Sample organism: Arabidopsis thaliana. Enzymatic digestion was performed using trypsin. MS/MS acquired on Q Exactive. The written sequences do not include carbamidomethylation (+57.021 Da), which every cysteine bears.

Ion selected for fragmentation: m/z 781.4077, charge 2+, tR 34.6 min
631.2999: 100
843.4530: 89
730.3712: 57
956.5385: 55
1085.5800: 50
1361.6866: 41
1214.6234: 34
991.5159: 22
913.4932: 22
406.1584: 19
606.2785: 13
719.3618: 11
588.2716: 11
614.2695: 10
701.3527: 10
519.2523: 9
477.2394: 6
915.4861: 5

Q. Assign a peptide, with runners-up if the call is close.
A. TVFEEIIVPCAQR (prob. 99%)

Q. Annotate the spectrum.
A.
mz,ion
631.2999,y5
730.3712,y6
843.4530,y7
956.5385,y8
1085.5800,y9
1214.6234,y10
1361.6866,y11
477.2394,b4
606.2785,b5
719.3618,b6
614.2695,y5-17
588.2716,b5-18
701.3527,b6-18

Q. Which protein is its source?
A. Histone deacetylase 14, chloroplastic (HDA14, Q941D6), residues 301 to 313; the same sequence is also encoded elsewhere (other genes: 3).

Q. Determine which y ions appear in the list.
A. y5, y6, y7, y8, y9, y10 and y11.

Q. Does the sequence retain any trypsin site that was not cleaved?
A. None present.